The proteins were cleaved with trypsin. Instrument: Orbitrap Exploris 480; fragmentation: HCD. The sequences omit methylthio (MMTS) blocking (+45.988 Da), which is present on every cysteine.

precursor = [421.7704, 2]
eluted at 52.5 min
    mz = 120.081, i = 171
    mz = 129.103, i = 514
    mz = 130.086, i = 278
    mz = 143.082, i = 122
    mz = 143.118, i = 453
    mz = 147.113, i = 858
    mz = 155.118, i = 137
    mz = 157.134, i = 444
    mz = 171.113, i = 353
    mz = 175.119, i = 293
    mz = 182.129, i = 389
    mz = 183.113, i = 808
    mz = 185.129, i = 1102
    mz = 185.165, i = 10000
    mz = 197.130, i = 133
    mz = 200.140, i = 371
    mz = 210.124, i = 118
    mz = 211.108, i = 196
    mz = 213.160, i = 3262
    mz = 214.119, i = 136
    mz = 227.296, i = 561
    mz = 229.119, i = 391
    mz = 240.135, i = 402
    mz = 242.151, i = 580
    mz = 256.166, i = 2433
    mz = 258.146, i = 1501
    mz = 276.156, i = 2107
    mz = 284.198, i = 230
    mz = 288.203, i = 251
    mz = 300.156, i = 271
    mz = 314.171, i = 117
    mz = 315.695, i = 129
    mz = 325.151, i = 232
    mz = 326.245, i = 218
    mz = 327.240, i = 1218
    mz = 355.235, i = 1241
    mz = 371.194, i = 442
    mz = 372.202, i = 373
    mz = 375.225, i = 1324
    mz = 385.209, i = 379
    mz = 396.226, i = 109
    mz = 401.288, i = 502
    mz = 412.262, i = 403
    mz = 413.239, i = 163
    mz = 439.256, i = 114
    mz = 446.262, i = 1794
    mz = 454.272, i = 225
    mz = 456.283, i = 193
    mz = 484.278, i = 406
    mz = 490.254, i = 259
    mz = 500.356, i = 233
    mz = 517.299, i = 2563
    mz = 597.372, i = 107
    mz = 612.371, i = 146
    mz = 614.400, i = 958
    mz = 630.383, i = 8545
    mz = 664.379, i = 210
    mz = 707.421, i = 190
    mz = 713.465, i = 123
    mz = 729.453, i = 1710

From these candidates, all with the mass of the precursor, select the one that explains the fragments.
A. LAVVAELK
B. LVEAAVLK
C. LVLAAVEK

The answer is C. Counting the matched b and y ions gives 4 for A, 7 for B and 10 for C.

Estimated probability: 0.99
Peak identities:
129.103 → y1-18
130.086 → y1-17
143.082 → int. AA
143.118 → int. AV-28
147.113 → y1
157.134 → int. LA-28
171.113 → int. AV
185.129 → int. LA
185.165 → a2
211.108 → int. VE-18
213.160 → b2
229.119 → int. VE
242.151 → int. AAV
256.166 → int. LAA
258.146 → y2-18
276.156 → y2
284.198 → int. VLA
300.156 → int. AVE
315.695 → y6^2
326.245 → b3
355.235 → int. VLAA
371.194 → int. AAVE
375.225 → y3
446.262 → y4
517.299 → y5
612.371 → y6-18
630.383 → y6
729.453 → y7